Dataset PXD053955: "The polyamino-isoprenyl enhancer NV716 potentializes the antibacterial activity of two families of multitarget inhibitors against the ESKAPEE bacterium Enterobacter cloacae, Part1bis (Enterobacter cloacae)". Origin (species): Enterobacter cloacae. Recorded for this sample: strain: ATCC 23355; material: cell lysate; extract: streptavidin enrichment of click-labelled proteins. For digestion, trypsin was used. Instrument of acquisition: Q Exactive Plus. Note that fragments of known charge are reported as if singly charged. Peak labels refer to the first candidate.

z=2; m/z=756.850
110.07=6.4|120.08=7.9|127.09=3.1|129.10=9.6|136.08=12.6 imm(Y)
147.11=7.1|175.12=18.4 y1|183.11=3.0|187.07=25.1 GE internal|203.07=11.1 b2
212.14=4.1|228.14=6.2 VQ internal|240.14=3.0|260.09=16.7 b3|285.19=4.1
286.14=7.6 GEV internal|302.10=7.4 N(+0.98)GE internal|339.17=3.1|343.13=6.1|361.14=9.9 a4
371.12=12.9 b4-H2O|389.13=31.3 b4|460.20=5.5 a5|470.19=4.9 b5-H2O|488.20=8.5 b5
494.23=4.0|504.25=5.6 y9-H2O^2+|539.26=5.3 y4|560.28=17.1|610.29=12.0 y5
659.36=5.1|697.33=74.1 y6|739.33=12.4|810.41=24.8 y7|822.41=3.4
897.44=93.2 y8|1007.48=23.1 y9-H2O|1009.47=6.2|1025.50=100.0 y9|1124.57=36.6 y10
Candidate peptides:
- SN(+0.98)GEVQSISANSYR | very high, 98%
Modifications: deamidation on N2
Formula: C61H97N19O26
Matched intensity: 84%
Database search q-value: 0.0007
Protein match: Phage tail protein (HWQ14_08370, A0A7H8UCV9)
Location: 421-434
Species: Enterobacter cloacae
Residues whose order the peaks leave open: S1-N2, N11-Y13